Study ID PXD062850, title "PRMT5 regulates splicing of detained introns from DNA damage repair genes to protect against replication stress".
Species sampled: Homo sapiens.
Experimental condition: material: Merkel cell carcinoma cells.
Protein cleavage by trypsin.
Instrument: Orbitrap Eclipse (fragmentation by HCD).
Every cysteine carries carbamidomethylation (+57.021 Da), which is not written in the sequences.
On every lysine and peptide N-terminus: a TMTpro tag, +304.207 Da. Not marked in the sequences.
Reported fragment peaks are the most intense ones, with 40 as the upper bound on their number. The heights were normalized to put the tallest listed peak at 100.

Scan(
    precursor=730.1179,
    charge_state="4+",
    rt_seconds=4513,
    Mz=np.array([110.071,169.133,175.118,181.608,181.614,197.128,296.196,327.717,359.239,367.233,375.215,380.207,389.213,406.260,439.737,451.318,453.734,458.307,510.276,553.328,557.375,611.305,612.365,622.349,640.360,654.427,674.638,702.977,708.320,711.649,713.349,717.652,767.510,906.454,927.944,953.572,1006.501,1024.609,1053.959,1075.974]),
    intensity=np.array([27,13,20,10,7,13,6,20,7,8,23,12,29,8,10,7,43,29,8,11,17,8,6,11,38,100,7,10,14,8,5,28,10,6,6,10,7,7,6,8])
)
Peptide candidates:
1) TFSHELSDFGLESTAGEIPVVAIR and a calcium ion in place of two protons (+37.947 Da), position not fixed by the fragments - fairly high
Protein match: Protein disulfide-isomerase A3 (PDIA3, P30101); Protein positions: 306-329
Assignments: {"immonium H": 110.071, "int(PV-CO)": 169.133, "y1": 175.118, "int(PV)": 197.128, "int(PVV)": 296.196, "y6 2+": 327.717, "y3": 359.239, "int(PVVA)": 367.233, "b4-H2O 2+": 380.207, "b4 2+": 389.213, "b1": 406.260, "b5 2+": 453.734, "y4": 458.307, "b6 2+": 510.276, "b2": 553.328, "y5": 557.375, "b8 2+": 611.305, "a3": 612.365, "b3-H2O": 622.349, "b3": 640.360, "y6": 654.427, "b10 2+": 713.349, "y7": 767.510, "b5": 906.454, "y9": 953.572, "y19 2+": 1006.501, "y10": 1024.609, "b17 2+": 1075.974}